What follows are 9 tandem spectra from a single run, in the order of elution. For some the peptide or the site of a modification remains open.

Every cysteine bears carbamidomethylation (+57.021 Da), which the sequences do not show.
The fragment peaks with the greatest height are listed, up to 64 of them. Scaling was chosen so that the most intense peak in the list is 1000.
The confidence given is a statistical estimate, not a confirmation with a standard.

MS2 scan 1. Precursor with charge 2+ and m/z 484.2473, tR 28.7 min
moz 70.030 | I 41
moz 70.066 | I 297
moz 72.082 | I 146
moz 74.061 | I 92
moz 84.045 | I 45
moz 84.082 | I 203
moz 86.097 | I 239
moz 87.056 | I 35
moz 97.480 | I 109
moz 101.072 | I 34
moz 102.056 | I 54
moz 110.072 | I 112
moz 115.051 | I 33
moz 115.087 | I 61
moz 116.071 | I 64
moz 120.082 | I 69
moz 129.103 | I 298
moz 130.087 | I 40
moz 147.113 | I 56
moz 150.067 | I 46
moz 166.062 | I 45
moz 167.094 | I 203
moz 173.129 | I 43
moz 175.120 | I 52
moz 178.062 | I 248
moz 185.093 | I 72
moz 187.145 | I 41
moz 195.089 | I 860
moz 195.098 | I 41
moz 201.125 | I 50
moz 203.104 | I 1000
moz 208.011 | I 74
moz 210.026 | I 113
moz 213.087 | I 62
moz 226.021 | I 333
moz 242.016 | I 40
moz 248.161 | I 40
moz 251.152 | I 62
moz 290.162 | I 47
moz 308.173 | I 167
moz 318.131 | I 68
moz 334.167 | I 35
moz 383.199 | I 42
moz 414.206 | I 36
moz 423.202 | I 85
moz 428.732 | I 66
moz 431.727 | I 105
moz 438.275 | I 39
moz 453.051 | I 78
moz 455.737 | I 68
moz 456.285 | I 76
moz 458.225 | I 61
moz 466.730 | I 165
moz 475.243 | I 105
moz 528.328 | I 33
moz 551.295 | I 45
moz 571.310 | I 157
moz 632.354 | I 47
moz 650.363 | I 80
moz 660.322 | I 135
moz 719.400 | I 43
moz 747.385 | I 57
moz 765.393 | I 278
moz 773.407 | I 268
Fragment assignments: y2 +PS = 203.10; y3 +D = 318.13; y6 +DKV = 660.32; y7 +L = 773.41; y8++ +H = 455.74; b2 +GH = 195.09; b3 +L = 308.17; b4 +D = 423.20; b5 +K = 551.30; b6 +V = 650.36; b7 +D = 765.39; b7++ = 383.20; b8++ +P = 431.73; y2-H2O = 185.09; b3-H2O = 290.16; b6-H2O = 632.35; b7-H2O = 747.39; a2 = 167.09; p-H2O++ = 475.24; int DP = 213.09; int HL = 251.15; int LDKV = 456.29; int DKVD = 458.23; imm P = 70.07; imm V = 72.08; imm K-NH3 = 84.08; imm L/I = 86.10; imm H = 110.07
Best candidate: GHLDKVDPS, 99%
Precursor mass error: +3.1 ppm
Backbone bonds with an ion: 8 of 8
Order not shown by the fragments: none

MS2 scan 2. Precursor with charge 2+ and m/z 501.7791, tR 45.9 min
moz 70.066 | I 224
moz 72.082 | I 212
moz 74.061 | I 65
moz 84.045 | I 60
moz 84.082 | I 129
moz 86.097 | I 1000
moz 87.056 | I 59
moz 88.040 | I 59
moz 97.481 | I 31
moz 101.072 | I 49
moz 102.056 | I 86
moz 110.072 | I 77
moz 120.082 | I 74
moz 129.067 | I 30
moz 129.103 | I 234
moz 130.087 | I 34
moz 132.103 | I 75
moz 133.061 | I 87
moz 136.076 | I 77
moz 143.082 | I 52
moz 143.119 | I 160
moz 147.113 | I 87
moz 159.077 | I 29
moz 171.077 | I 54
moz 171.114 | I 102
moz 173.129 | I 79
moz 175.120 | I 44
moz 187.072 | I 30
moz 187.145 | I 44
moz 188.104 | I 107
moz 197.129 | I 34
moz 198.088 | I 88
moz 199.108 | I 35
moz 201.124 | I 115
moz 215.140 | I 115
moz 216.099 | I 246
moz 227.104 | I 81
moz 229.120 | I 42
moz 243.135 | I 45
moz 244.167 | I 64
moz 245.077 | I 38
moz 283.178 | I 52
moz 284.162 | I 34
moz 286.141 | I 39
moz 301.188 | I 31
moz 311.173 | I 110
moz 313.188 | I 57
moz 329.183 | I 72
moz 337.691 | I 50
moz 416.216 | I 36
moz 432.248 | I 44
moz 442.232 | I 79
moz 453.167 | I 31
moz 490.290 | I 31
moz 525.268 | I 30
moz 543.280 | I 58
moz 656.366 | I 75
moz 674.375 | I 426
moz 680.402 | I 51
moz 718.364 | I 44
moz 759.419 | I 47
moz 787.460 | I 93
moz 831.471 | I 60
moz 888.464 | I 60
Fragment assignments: y1 +I = 132.10; y4 +KET = 490.29; y6 +PS = 674.38; y6++ = 337.69; y7 +L = 787.46; b2 +NT = 216.10; b3 +L = 329.18; y2-H2O = 215.14; y6-H2O = 656.37; b2-H2O = 198.09; b3-H2O = 311.17; a1 = 87.06; a2 = 188.10; a3 = 301.19; int PSK = 313.19; int PSKE = 442.23; int PSKET = 543.28; imm P = 70.07; imm T = 74.06; imm E-H2O = 84.05; imm K-NH3 = 84.08; imm L/I = 86.10; imm E = 102.06
Best candidate: NTLPSKETI, 95%
Precursor mass error: +4.3 ppm
Backbone bonds with an ion: 4 of 8
Order not shown by the fragments: N1-T2, P4-S5, K6-T8

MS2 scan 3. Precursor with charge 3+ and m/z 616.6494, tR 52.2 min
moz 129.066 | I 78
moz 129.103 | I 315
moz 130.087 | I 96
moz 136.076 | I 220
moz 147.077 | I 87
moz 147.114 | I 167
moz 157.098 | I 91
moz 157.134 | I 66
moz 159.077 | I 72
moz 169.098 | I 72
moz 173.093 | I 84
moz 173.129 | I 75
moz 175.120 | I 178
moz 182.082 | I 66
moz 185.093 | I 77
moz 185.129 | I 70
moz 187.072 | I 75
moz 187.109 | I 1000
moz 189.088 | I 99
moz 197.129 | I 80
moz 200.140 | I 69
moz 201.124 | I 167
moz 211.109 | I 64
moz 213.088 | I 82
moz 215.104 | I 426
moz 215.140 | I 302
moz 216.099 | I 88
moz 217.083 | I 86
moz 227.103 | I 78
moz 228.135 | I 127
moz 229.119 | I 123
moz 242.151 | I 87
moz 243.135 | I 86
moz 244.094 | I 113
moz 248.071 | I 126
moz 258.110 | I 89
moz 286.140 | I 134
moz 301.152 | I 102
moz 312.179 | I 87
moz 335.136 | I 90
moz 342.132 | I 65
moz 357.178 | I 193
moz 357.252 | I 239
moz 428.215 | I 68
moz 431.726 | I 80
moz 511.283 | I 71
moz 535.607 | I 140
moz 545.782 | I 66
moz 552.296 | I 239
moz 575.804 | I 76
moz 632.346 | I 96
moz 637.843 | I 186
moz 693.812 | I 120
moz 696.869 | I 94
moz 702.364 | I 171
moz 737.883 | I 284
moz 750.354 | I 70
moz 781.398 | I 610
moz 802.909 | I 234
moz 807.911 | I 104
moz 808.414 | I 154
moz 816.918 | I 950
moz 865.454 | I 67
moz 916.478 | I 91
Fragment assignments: y1 +R = 175.12; y2 +H = 312.18; y6++ = 431.73; y8++ +LD = 545.78; y10++ +AL = 637.84; y11++ +E = 702.36; y12++ +A = 737.88; y13++ +S = 781.40; y14++ +A = 816.92; b2 +DV = 215.10; b3 +A = 286.14; y14-H2O++ = 807.91; a2 = 187.11; int AL-CO = 157.13; int AS = 159.08; int AL = 185.13; int LD-CO = 201.12; int LD = 229.12; int QE = 258.11; y14-H2O++ iso1 = 808.41
Best candidate: DVASAEALLDRHQEHR via the M+1 peak, 99%
Backbone bonds with an ion: 9 of 15
Order not shown by the fragments: D1-V2, A7-L8, L9-D10, R11-E14

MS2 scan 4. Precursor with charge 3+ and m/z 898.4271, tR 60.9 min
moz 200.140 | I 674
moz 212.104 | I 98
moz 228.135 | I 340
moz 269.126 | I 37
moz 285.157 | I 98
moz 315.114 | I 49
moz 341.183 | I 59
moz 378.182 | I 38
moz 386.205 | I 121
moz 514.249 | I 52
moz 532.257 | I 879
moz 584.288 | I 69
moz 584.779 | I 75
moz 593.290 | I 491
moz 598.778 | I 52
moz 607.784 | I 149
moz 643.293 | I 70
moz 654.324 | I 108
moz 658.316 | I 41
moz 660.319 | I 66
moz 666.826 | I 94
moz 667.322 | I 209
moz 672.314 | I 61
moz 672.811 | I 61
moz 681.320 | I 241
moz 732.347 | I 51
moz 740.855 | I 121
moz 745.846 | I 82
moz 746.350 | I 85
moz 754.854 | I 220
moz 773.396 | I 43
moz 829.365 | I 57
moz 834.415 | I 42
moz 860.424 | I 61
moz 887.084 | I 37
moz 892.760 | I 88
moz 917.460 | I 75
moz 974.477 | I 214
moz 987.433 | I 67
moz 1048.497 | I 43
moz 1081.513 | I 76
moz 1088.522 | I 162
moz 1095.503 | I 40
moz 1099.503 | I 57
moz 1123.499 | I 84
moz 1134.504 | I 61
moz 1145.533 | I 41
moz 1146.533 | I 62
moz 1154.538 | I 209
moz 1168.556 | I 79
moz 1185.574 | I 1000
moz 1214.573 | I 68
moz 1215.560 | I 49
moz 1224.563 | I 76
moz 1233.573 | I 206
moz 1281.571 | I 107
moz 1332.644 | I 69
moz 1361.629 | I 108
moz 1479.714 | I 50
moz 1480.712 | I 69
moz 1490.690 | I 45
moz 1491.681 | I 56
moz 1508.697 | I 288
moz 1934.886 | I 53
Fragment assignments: nothing assigned
Best candidate: unknown

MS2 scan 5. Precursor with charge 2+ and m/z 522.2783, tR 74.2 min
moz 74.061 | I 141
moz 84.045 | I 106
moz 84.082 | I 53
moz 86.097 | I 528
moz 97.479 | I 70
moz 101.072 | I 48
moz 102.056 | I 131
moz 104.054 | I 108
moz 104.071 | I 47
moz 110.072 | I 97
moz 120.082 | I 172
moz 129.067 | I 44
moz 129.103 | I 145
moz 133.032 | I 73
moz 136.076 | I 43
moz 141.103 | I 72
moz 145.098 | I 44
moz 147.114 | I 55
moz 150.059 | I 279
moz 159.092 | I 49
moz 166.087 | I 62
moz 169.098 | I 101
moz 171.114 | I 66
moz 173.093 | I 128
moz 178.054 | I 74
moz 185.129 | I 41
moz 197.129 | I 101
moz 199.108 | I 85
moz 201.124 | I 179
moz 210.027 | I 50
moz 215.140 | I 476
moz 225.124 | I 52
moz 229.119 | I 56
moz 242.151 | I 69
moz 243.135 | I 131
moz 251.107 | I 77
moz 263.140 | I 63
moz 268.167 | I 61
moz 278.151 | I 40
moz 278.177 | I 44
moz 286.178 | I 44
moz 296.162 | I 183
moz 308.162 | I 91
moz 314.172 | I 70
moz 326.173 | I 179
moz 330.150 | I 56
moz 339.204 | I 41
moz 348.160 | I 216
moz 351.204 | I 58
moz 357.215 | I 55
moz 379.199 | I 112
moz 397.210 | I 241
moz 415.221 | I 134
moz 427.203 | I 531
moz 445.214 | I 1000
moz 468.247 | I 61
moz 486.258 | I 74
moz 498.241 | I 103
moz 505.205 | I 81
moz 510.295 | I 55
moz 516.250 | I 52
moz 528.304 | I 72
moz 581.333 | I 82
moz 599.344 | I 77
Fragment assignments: y1 +M = 150.06; y2 +T = 251.11; y3 +P = 348.16; y4 +P = 445.21; y5 +A = 516.25; b2 +EI = 243.14; b4 +TA = 415.22; b5 +L = 528.30; b6 +A = 599.34; y3-H2O = 330.15; y4-H2O = 427.20; y5-H2O = 498.24; b2-H2O = 225.12; b3-H2O = 326.17; b4-H2O = 397.21; b5-H2O = 510.30; b6-H2O = 581.33; a1 = 102.06; a2 = 215.14; int AP-CO = 141.10; int TA-CO = 145.10; int AP = 169.10; int PT-CO = 171.11; int TA = 173.09; int AL = 185.13; int PT = 199.11; int ITA-H2O = 268.17; int PPT-H2O = 278.15; int ITA = 286.18; int PPT = 296.16; int TALA = 357.22; imm T = 74.06; imm E-H2O = 84.05; imm L/I = 86.10; imm M = 104.05
Best candidate: EITALAPPTM, 99%
Precursor mass error: +4.9 ppm
Backbone bonds with an ion: 7 of 9
Order not shown by the fragments: E1-I2, T3-A4

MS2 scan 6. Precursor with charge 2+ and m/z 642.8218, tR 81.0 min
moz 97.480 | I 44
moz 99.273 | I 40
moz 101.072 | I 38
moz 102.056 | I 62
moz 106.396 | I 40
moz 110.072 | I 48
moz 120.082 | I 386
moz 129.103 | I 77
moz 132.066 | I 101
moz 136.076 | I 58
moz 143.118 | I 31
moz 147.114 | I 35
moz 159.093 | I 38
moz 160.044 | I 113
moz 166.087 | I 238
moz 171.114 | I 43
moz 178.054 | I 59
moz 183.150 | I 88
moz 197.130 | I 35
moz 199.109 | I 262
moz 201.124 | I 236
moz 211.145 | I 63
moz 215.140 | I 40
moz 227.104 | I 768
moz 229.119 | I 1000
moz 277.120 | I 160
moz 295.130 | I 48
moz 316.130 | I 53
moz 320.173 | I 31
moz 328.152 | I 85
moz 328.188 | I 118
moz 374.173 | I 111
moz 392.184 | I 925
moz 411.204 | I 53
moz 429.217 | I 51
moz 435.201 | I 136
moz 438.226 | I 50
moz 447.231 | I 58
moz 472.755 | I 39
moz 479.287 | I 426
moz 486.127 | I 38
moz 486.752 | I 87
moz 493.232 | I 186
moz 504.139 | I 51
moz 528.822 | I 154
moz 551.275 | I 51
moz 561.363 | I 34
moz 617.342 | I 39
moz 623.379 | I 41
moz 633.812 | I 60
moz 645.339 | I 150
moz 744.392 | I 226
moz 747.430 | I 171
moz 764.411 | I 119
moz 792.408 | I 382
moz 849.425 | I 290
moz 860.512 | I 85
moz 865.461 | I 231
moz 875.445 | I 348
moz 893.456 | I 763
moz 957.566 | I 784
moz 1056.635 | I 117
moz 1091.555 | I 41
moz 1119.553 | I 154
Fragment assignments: y1 +F = 166.09; y2 +E = 295.13; y3 +P = 392.18; y4 +T = 493.23; b2 +YR = 320.17; b3 +D = 435.20; b5 +PL = 645.34; b6 +F = 792.41; b7 +T = 893.46; b7++ = 447.23; b9 +PE = 1119.55; y2-H2O = 277.12; y3-H2O = 374.17; b7-H2O = 875.45; b7-H2O++ = 438.23; b8-H2O++ = 486.75; b9-H2O++ = 551.28; a5 = 617.34; a6 = 764.41; a7 = 865.46; a9 = 1091.56; p-H2O++ = 633.81; int TP-CO = 171.11; int PL-CO = 183.15; int TP = 199.11; int PL = 211.15; int PE = 227.10; int TPE = 328.15; imm E = 102.06; imm F = 120.08; imm Y = 136.08
Best candidate: YRDPLFTPEF, 99%
Precursor mass error: +8.1 ppm
Backbone bonds with an ion: 7 of 9
Order not shown by the fragments: Y1-R2, P4-L5

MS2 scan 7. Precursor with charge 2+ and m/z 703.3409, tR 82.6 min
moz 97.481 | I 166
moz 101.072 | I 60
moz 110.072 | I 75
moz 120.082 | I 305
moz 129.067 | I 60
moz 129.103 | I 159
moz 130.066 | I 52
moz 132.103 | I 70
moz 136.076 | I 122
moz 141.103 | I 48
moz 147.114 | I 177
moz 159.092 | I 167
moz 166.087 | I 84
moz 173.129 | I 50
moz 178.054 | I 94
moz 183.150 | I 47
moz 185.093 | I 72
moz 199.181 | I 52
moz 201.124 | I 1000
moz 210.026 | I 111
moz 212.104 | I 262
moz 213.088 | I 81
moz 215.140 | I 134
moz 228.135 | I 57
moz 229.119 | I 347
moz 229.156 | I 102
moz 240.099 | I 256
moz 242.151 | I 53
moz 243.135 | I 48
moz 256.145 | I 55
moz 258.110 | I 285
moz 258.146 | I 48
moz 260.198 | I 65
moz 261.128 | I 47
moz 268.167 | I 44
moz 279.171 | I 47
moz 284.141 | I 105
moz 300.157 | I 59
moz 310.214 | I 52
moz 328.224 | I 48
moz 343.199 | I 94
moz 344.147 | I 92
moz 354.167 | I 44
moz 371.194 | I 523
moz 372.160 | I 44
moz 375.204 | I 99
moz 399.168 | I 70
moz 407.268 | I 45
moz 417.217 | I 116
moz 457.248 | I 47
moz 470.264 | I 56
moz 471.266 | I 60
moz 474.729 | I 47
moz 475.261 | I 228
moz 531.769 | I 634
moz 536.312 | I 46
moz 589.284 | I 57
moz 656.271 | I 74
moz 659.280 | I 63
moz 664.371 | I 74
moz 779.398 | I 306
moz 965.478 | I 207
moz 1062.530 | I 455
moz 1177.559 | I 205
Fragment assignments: y1 +K = 147.11; y2 +L = 260.20; y3 +F = 407.27; y4 +E = 536.31; y5 +Q = 664.37; y6 +D = 779.40; y7 +W = 965.48; y8 +P = 1062.53; y8++ = 531.77; y9 +D = 1177.56; y9++ = 589.28; b2 +DI = 229.12; b3 +D = 344.15; y1-H2O = 129.10; y7-NH3++ = 474.73; a2 = 201.12; int DP-CO = 185.09; int DP = 213.09; int QE-H2O = 240.10; int PW-CO = 256.15; int QE = 258.11; int PW = 284.14; int DPW = 399.17; int PWDQE = 656.27; imm Q = 101.07; imm F = 120.08; imm W = 159.09
Best candidate: DIDPWDQEFLK, 99%
Precursor mass error: +7.9 ppm
Backbone bonds with an ion: 9 of 10
Order not shown by the fragments: D1-I2

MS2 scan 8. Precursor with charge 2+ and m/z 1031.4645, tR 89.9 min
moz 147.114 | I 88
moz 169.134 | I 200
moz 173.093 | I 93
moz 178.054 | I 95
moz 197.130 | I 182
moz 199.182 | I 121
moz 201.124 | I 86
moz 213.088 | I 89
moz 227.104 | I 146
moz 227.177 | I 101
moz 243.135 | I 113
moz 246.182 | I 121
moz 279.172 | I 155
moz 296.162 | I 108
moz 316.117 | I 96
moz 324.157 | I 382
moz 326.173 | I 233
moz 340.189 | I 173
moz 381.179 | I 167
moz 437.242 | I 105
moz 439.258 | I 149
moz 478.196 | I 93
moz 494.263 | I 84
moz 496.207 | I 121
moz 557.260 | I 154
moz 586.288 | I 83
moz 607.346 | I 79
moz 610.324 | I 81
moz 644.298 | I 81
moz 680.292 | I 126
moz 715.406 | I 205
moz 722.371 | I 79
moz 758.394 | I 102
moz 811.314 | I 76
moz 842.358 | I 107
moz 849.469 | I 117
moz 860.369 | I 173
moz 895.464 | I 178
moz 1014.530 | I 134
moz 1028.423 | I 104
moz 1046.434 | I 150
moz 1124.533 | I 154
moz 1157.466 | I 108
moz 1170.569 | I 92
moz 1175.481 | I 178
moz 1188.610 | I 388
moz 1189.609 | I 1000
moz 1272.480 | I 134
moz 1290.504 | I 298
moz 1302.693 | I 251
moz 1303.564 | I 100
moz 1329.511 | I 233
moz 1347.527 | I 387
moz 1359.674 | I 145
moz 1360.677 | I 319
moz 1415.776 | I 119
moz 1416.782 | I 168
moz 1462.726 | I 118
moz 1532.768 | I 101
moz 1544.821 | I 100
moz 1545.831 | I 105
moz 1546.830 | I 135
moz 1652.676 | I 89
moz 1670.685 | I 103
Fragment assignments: y2 +LF = 279.17; y6 = 715.41; b5 = 557.26; b6 +S = 644.30; b8 +SE = 860.37; b10 +DA = 1046.43; b11 +E = 1175.48; b12 +D = 1290.50; b13 +G = 1347.53; b16 +PPE = 1670.69; b8-H2O = 842.36; b10-H2O = 1028.42; b11-H2O = 1157.47; b13-H2O = 1329.51; b16-H2O = 1652.68; int GEE = 316.12; int PPE = 324.16; int PEL = 340.19; int GPPE = 381.18; int PPEL = 437.24
Best candidate: IGEEQSSEDAEDGPPELLF, 99%
Precursor mass error: +4.0 ppm
Backbone bonds with an ion: 9 of 18
Order not shown by the fragments: I1-Q5, S7-E8, D9-A10, P14-E16, L18-F19

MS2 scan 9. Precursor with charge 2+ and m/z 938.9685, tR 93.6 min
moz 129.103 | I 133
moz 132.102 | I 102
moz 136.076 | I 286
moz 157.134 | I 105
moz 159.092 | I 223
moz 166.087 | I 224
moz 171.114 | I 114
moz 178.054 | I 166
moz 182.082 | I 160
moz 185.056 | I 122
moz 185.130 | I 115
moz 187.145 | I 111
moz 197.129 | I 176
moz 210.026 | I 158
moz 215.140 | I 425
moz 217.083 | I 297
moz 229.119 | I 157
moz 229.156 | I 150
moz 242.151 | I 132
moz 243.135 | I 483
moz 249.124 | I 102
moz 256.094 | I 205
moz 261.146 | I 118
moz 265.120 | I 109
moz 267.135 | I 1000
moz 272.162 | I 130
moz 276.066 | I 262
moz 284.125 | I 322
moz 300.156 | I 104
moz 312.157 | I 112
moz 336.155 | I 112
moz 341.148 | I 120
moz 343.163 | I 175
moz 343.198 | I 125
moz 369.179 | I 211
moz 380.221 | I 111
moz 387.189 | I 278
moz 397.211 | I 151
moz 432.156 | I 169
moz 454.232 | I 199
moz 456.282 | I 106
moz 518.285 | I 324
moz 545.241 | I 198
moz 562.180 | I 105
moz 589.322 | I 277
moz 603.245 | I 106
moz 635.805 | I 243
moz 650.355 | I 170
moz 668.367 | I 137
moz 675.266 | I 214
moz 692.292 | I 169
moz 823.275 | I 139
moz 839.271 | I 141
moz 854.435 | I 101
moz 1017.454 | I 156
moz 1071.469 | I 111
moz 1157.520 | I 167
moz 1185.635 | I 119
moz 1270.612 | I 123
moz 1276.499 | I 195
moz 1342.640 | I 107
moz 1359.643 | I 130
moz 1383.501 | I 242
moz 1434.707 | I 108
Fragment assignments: y1 +L = 132.10; y2 +E = 261.15; y5 +IGS = 518.29; y6 +A = 589.32; y12 = 1185.64; b2 +LD = 229.12; b3 +N = 343.16; b6 +YDA = 692.29; b9 +PDI = 1017.45; b13 = 1359.64; y2-H2O = 243.14; y4-H2O = 387.19; b5-H2O = 603.25; b6-NH3 = 675.27; b10-NH3 = 1071.47; b11-H2O = 1157.52; int AIG = 242.15; int IAS = 272.16; int DAP = 284.13; int DIA = 300.16; int ASIA = 343.20; int APDI = 397.21; imm Y = 136.08
Best candidate: LDNYDAPDIASIAIGSEL, 90%
Precursor mass error: +6.5 ppm
Backbone bonds with an ion: 8 of 17
Order not shown by the fragments: L1-D2, Y4-A6, P7-I9, A10-I12, I14-S16

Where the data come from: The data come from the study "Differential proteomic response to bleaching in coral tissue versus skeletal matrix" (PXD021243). Proteolytic enzyme: trypsin. These are HCD spectra acquired on Q Exactive.